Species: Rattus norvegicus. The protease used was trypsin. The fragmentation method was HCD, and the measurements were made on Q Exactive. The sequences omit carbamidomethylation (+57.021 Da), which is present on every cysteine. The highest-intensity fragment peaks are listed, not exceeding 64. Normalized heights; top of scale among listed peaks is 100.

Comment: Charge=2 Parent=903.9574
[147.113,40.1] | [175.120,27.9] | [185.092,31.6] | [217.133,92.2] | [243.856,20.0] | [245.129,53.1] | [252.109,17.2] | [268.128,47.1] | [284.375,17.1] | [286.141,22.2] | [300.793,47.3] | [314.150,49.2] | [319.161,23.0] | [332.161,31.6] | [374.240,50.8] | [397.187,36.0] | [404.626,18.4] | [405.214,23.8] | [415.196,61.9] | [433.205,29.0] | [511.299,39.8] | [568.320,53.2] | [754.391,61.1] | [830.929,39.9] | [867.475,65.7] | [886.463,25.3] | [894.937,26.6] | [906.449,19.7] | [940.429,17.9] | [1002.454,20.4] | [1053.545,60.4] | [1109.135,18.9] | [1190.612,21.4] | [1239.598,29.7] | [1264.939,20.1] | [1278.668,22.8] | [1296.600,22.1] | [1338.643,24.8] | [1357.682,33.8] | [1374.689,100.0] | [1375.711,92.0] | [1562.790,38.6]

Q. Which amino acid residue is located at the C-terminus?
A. K, that is, lysine.

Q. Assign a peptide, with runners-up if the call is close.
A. FPSTPSHWLWGHNLK, 99%

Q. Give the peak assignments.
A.
m/z 1374.689: y11
m/z 217.133: a2
m/z 867.475: y7
m/z 415.196: b4-H2O
m/z 754.391: y6
m/z 1053.545: y8
m/z 568.320: y5
m/z 245.129: b2
m/z 374.240: y3
m/z 314.150: b3-H2O
m/z 268.128: PST-H2O internal
m/z 147.113: y1
m/z 511.299: y4
m/z 1562.790: y13
m/z 1357.682: y11-NH3
m/z 185.092: PS internal
m/z 332.161: b3
m/z 1239.598: b10
m/z 433.205: b4
m/z 894.937: p-H2O++
m/z 405.214: a4
m/z 286.141: PST internal
m/z 1296.600: b11
m/z 1190.612: y9
m/z 940.429: b8
m/z 252.109: HN internal

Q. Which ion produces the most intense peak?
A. The ion y11 accounts for m/z 1374.689: the last 11 residues (PSHWLWGHNLK), charge 1+.

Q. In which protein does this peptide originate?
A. Cytochrome P450 4A2 (Cyp4a2, P20816), residues 51 to 65; the same sequence is also encoded elsewhere (other genes: 1).

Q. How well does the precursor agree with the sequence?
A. Taking 903.9574 as the calculated m/z, the error equals 0.0 ppm.